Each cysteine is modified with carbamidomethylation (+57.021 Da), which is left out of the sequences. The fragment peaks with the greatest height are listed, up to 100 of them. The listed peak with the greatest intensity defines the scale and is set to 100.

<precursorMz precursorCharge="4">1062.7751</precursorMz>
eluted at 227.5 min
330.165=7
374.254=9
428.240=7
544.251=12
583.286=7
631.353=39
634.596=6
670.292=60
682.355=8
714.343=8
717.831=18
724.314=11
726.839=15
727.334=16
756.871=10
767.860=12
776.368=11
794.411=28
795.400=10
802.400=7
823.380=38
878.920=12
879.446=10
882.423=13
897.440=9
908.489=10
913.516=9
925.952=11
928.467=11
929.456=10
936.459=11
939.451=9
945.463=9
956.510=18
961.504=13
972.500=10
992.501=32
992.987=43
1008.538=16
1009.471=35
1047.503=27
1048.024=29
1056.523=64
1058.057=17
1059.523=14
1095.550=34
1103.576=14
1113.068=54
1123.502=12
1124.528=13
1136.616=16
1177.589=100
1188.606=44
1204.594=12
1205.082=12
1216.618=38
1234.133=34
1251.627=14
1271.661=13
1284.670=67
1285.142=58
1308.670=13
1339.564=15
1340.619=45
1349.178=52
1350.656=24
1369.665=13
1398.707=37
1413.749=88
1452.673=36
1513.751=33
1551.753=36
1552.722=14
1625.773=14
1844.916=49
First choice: TFDRGM[Oxidation]VWNTDLVETLELQNLM[Dioxidation]LCALQTIYGAEARK
Est. probability: 0.80
Precursor neutral mass: 4247.071 Da
Matched peaks: 374.254 y3, 631.353 y6, 794.411 y7, 1008.538 y9, 1136.616 y10, 992.501 y17++, 1056.523 y18++, 1113.068 y19++, 1177.589 y20++, 1234.133 y21++, 1284.670 y22++, 1349.178 y23++, 1398.707 y24++, 724.314 b6, 823.380 b7, 1009.471 b8, 1123.502 b9, 1339.564 b11, 670.292 b11++, 1452.673 b12, 726.839 b12++, 1551.753 b13, 776.368 b13++, 1048.024 y18-NH3++, 945.463 b8-CH4SO, 717.831 b12-H2O++, 767.860 b13-NH3++, 882.423 b15-H2O++, 939.451 b16-NH3++, 1124.528 b19-NH3++, 330.165 TDL internal, 727.334 b12++ isotope

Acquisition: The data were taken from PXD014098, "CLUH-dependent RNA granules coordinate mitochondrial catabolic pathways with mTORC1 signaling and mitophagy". The sample material stems from Mus musculus. Digestion: trypsin. MS2 spectra: HCD, acquired on Q Exactive.